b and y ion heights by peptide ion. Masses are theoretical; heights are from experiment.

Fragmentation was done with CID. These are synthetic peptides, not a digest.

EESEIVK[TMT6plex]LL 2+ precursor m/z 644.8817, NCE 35
245.186 [4] y2 | 515.839 [1] y7++ | 522.792 [99] b7++ | 579.334 [100] b8++ | 580.360 [20] y8++ |
588.251 [34] b5 | 602.444 [3] y3 | 1044.578 [11] b7 | 1157.661 [1] b8

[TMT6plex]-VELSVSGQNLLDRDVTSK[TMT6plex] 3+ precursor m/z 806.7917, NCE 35
329.239 [12] b1 | 376.276 [9] y1 | 458.281 [29] b2 | 463.308 [12] y2 | 467.780 [100] y6++ |
525.293 [3] y7++ | 564.355 [21] y3 | 571.365 [16] b3 | 581.835 [3] y8++ | 638.377 [4] y9++ |
658.397 [16] b4 | 663.424 [32] y4 | 695.399 [7] y10++ | 757.466 [19] b5 | 759.428 [5] y11++ |
778.451 [24] y5 | 787.939 [9] y12++ | 820.962 [6] b13++ | 831.455 [17] y13++ | 844.498 [10] b6 |
878.476 [47] b14++ | 880.989 [9] y14++ | 901.519 [3] b7 | 924.505 [41] y15++ | 928.010 [8] b15++ |
934.552 [11] y6 | 978.534 [5] b16++ | 981.047 [52] y16++ | 1022.050 [6] b17++ | 1029.578 [7] b8 |
1045.568 [65] y17++ | 1049.579 [2] y7 | 1143.621 [7] b9 | 1162.663 [2] y8 | 1256.705 [7] b10 |
1369.789 [3] b11 | 1389.790 [1] y10 | 1484.816 [31] b12 | 1661.902 [2] y13 | 1755.944 [1] b14

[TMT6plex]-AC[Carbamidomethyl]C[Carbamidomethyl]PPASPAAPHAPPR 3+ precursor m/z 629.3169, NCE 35
272.172 [3] y2 | 289.164 [12] y5++ | 301.207 [4] b1 | 337.690 [43] y6++ | 369.224 [58] y3 |
373.209 [8] y7++ | 408.727 [29] y8++ | 440.262 [26] y4 | 457.254 [100] y9++ | 461.238 [5] b2 |
500.770 [51] y10++ | 536.288 [3] y11++ | 577.320 [11] y5 | 584.815 [5] y12++ | 621.269 [64] b3 |
674.373 [90] y6 | 713.356 [2] y14++ | 718.321 [5] b4 | 723.845 [33] b12++ | 745.410 [27] y7 |
759.363 [93] b13++ | 793.372 [2] y15++ | 807.890 [9] b14++ | 815.374 [3] b5 | 816.448 [14] y8 |
856.416 [6] b15++ | 886.411 [36] b6 | 913.500 [80] y9 | 973.443 [53] b7 | 1000.532 [26] y10 |
1071.569 [5] y11 | 1141.533 [4] b9 | 1168.622 [3] y12 | 1212.570 [19] b10

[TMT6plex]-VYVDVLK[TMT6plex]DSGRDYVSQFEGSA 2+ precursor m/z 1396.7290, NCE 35
492.302 [12] b2 | 510.219 [4] y5 | 591.370 [8] b3 | 629.789 [4] y11++ | 638.278 [2] y6 |
706.397 [94] b4 | 725.310 [4] y7 | 805.466 [24] b5 | 845.998 [4] b11++ | 903.512 [45] b12++ |
918.550 [31] b6 | 937.958 [4] y15++ | 985.043 [33] b13++ | 987.442 [4] y9 | 1034.578 [18] b14++ |
1044.034 [71] y17++ | 1101.547 [20] y18++ | 1142.123 [45] b16++ | 1215.657 [29] b17++ | 1232.613 [24] y20++ |
1258.570 [14] y11 | 1275.808 [29] b7 | 1280.178 [100] b18++ | 1308.689 [35] b19++ | 1315.591 [27] y12 |
1352.205 [88] b20++ | 1402.623 [31] y13 | 1477.867 [12] b9 | 1517.650 [18] y14 | 1534.888 [4] b10 |
1806.016 [51] b12 | 1874.908 [16] y15 | 1969.079 [4] b13 | 1987.992 [4] y16

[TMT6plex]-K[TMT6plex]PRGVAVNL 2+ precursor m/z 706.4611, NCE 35
449.305 [4] b4++ | 498.840 [11] b5++ | 534.358 [34] b6++ | 583.892 [60] b7++ | 587.428 [74] b1 |
640.914 [100] b8++ | 684.481 [4] b2 | 825.494 [87] y8 | 840.582 [6] b3 | 996.672 [2] b5 |
1067.709 [4] b6 | 1166.777 [11] b7

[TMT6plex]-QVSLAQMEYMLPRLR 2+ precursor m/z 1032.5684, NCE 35
358.229 [52] b1 | 457.297 [45] b2 | 541.357 [25] y4 | 544.329 [48] b3 | 654.441 [16] y5 |
657.413 [50] b4 | 704.365 [7] y11++ | 728.450 [68] b5 | 760.907 [7] y12++ | 785.481 [14] y6 |
804.423 [11] y13++ | 853.958 [18] y14++ | 856.509 [70] b6 | 888.971 [59] b13++ | 945.513 [98] b14++ |
948.545 [84] y7 | 987.549 [55] b7 | 1077.587 [14] y8 | 1116.592 [100] b8 | 1208.628 [18] y9 |
1279.655 [39] b9 | 1336.686 [18] y10 | 1407.724 [16] y11 | 1410.696 [55] b10 | 1520.808 [9] y12 |
1523.780 [50] b11 | 1607.840 [16] y13 | 1706.908 [11] y14 | 1776.934 [16] b13 | 1890.018 [48] b14

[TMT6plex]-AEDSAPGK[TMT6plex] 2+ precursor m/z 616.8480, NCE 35
301.207 [10] b1 | 376.276 [11] y1 | 402.227 [5] y6++ | 430.250 [15] b2 | 433.297 [4] y2 |
530.350 [72] y3 | 545.277 [100] b3 | 601.387 [16] y4 | 632.309 [16] b4 | 688.419 [85] y5 |
703.346 [42] b5 | 800.399 [1] b6 | 803.446 [16] y6 | 857.420 [3] b7 | 932.489 [11] y7